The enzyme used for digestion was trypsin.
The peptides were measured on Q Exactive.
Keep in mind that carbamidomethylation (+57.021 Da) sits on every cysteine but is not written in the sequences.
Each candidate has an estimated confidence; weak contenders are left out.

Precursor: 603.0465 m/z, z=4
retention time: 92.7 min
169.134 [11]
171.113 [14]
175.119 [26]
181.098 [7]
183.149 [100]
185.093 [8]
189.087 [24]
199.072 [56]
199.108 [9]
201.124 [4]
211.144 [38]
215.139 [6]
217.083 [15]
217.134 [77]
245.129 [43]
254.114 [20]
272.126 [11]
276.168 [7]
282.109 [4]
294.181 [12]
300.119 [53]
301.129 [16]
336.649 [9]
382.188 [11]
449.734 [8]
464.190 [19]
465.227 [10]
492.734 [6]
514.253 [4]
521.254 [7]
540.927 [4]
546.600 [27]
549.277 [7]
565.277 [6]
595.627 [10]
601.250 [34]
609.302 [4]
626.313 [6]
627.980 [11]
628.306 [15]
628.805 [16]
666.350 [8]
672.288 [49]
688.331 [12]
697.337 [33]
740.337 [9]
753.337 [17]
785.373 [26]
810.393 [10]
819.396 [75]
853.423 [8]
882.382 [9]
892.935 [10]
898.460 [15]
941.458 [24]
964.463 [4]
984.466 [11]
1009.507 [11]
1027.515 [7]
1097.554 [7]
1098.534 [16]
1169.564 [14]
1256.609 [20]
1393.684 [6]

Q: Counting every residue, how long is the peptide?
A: 21 residues long.

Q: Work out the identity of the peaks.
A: internal TP-CO (171.113); y(1) (175.119); internal TP-H2O (181.098); internal PL-CO (183.149); a(2) (189.087); b(2)-H2O (199.072); internal TP (199.108); internal PL (211.144); b(2) (217.083); internal PF-CO (217.134); internal PF (245.129); internal AAE-H2O (254.114); internal AAE (272.126); b(3)-H2O (300.119); y(4)++ (301.129); y(5)++ (336.649); internal PFH (382.188); y(7)++ (449.734); y(3) (464.190); y(12)+++ (465.227); y(8)++ (514.253); y(14)+++ (546.600); y(15)+++ (595.627); y(4) (601.250); internal PFPFH (626.313); y(16)+++ (627.980); y(11)++ (628.805); y(5) (672.288); y(12)-H2O++ (688.331); y(12)++ (697.337); y(6) (785.373); y(14)-H2O++ (810.393); y(14)++ (819.396); y(15)++ (892.935); y(7) (898.460); y(16)++ (941.458); y(8) (1027.515); y(9) (1098.534); y(10) (1169.564); y(11) (1256.609); y(12) (1393.684)

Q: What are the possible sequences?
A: {"DTTPLPFPFHSAAELLAHCER": "99%"}

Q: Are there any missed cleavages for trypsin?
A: There are none.

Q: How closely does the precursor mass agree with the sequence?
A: With a calculated m/z of 603.0469, the error comes to -0.6 ppm.

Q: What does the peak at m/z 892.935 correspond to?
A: That peak, m/z 892.935, is y(15)++: the last 15 residues (FPFHSAAELLAHCER), charge 2+.

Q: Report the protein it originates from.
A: L-serine dehydratase (sdaA, Q1CZ56), residues 169 to 189.